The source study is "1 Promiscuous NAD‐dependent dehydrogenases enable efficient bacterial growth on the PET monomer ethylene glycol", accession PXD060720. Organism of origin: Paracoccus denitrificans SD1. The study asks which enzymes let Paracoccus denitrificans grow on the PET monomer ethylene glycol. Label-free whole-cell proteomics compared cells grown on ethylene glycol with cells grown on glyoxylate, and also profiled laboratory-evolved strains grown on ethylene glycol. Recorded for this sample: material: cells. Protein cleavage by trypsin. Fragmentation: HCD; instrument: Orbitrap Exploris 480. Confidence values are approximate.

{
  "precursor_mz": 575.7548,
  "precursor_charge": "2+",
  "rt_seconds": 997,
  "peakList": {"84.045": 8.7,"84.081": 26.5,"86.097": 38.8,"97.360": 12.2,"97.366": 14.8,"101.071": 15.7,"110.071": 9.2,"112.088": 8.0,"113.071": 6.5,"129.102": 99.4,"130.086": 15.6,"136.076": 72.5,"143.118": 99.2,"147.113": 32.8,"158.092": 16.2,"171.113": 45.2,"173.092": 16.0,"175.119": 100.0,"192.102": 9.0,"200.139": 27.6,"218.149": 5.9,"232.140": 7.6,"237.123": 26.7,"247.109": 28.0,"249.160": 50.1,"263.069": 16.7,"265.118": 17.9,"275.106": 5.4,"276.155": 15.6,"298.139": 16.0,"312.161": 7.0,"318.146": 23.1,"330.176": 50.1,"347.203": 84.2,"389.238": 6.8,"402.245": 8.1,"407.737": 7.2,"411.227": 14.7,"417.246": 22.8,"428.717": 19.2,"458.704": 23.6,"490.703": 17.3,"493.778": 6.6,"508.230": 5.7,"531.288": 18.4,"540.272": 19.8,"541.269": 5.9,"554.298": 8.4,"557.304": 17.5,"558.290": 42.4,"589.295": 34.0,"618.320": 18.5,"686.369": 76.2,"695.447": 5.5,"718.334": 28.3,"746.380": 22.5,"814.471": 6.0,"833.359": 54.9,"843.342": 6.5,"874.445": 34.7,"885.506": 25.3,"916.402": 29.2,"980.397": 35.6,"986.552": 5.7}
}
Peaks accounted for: 175.119 y1 +R | 417.246 y3 +LE | 589.295 y5 +GD | 718.334 y6 +E | 833.359 y7 +D | 980.397 y8 +M(+15.99) | 490.703 y8^2 | 171.113 b2 +AV | 318.146 b3 +M(+15.99) | 158.092 y1-NH3 | 916.402 y8-CH4SO | 458.704 y8-CH4SO^2 | 143.118 a2 | 84.045 imm(E-H2O) | 86.097 imm(L/I) | 112.088 imm(R-NH3)
Best hit: AVM(+15.99)DEGDLER
Probability: 99%
PTMs: oxidation on M3
Chemical formula: C45H75N13O20S
Explained intensity: 35%
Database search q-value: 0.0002
Protein: UDP-N-acetylmuramate--L-alanine ligase (murC, A1BAL4)
Residues: 430-439
Species: Paracoccus denitrificans
Residues the ladder does not order: A1-V2, G6-D7, L8-E9
Probable second peptide in the scan: YIQQSEAVGR, 2+, precursor 575.80. Ions: 232.140 y2 | 402.245 y4 | 531.288 y5 | 618.320 y6 | 746.380 y7